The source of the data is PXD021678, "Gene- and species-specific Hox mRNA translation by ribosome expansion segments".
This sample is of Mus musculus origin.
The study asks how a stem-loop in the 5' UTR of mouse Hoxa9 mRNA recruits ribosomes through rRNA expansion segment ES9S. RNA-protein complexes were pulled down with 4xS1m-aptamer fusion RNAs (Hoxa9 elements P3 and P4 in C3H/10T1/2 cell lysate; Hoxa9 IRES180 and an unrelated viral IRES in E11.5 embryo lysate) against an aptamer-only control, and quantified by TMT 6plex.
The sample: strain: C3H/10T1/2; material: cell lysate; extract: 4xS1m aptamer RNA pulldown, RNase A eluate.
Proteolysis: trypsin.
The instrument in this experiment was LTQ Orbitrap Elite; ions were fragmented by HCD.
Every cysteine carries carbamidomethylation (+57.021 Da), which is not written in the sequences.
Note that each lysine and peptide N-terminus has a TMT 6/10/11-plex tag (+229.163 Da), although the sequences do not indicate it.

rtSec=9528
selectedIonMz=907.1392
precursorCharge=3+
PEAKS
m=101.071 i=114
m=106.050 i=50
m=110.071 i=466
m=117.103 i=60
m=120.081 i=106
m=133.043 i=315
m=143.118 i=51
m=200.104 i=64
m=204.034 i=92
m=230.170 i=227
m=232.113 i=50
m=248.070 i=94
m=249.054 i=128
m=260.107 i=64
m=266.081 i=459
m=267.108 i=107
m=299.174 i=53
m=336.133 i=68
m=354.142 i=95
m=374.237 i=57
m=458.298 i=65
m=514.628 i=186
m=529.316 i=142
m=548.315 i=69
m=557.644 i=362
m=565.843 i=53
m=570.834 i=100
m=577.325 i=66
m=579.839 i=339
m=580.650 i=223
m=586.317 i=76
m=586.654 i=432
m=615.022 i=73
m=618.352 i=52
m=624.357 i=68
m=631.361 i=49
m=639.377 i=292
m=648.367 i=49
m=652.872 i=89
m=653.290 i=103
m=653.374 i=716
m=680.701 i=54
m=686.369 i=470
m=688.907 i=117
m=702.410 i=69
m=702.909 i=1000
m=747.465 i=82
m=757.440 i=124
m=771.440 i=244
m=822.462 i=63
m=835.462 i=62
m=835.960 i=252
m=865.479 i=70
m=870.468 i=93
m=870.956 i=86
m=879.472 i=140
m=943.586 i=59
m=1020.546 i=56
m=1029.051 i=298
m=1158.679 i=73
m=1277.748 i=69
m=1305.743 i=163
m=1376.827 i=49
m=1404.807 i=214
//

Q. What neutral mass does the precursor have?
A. It is 2718.396 Da, since (m/z − 1.00728) × 3 gives that value.

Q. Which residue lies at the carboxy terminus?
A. It is serine (S).

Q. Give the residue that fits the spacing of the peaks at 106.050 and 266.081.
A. Taking the difference yields 160.031, in agreement with cysteine (C) with carbamidomethylation, residue mass 160.031.

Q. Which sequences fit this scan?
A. CKPVNTFVHESLADVQAVCS
ID confidence: near certain

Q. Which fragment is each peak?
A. y1 = 106.050; y2 = 266.081; b2 = 747.465; b2++ = 374.237; b4 = 943.586; b5++ = 529.316; b6 = 1158.679; b6++ = 579.839; b7 = 1305.743; b7++ = 653.374; b8 = 1404.807; b8++ = 702.909; b9++ = 771.440; b10++ = 835.960; b11++ = 879.472; b14++ = 1029.051; y2-H2O = 248.070; b6-H2O++ = 570.834; b11-H2O++ = 870.468; b11-NH3++ = 870.956; b14-NH3++ = 1020.546; a7 = 1277.748; int QA = 200.104; int VC-CO = 232.113; int VC = 260.107; int HE = 267.108; int VQA = 299.174; int HES-H2O = 336.133; int HES = 354.142; imm(Q) = 101.071; imm(H) = 110.071; imm(F) = 120.081; imm(C(cam)) = 133.043; cleaved tag = 230.170

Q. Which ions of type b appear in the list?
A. b2, b4, b5, b6, b7, b8, b9, b10, b11 and b14.

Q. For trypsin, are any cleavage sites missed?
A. The peptide contains none.

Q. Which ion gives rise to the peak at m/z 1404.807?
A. The signal at m/z 1404.807 is annotated b8: the first 8 residues (CKPVNTFV), charge 1+.